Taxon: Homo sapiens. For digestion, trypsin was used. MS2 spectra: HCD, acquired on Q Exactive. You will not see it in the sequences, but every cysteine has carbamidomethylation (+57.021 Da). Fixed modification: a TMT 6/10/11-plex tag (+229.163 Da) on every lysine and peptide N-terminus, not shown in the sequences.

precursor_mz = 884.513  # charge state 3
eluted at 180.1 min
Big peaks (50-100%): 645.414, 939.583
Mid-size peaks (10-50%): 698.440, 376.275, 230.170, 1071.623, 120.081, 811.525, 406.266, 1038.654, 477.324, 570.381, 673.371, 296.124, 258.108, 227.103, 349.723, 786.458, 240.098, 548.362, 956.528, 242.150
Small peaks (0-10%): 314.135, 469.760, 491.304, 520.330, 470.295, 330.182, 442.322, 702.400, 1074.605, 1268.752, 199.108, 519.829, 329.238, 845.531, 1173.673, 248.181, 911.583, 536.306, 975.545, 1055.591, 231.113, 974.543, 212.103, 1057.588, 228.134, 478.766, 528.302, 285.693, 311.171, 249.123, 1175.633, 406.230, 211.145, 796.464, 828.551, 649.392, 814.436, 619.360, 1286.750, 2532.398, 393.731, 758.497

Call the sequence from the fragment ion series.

The neutral mass of the precursor (m/z 884.513, 3+) is 2650.517 Da.

Start at 19.018 (water plus a proton) and follow the y series from the C-terminus:
y1 376.275: +357.257 = K(+229.16)
y2 477.324: +101.049 = T
y3 548.362: +71.038 = A
y4 645.414: +97.052 = P
y5 758.497: +113.083 = L/I
y6 845.531: +87.034 = S
y8 1071.623: +226.092 = possibly E + P
Step from the final y ion to the whole peptide (MH+): 1579.90 = a gap of unknown composition

b series (read from the N-terminus; start 1.007, a proton):
b1 329.238: +328.231 = V with the terminal +229.16
b2 442.322: +113.084 = L/I
b3 570.381: +128.059 = Q
b4 698.440: +128.059 = Q
b5 811.525: +113.085 = L/I
b6 939.583: +128.058 = Q
b7 1038.654: +99.071 = V

Between the cleavages of b 1038.654 and y 1071.623, by the precursor mass: 542.25 = a gap of unknown composition

Together the steps give VLQQLQV<gap 542.25><gap 226.092>SLPATK, with each open stretch written as its mass. L stands for leucine or isoleucine, which have the same mass.

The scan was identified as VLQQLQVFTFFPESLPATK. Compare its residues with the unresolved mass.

FTFF weighs 542.253, for the gap of 542.25.
PE weighs 226.095, for the gap of 226.092.
Whole peptide: calculated 2650.514 Da, measured 2650.517.

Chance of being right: 0.99
Matched peaks: {"376.275": "y(1)", "477.324": "y(2)", "548.362": "y(3)", "645.414": "y(4)", "758.497": "y(5)", "845.531": "y(6)", "1071.623": "y(8)", "329.238": "b(1)", "442.322": "b(2)", "570.381": "b(3)", "698.440": "b(4)", "811.525": "b(5)", "939.583": "b(6)", "1038.654": "b(7)", "1268.752": "b(9)-H2O", "911.583": "a(6)", "199.108": "internal-PE-CO", "211.145": "internal-LP", "227.103": "internal-PE", "228.134": "internal-QV", "231.113": "internal-FT-H2O", "242.150": "internal-LQ", "249.123": "internal-FT", "296.124": "internal-PES-H2O", "314.135": "internal-PES", "120.081": "imm(F)", "230.170": "tag ion"}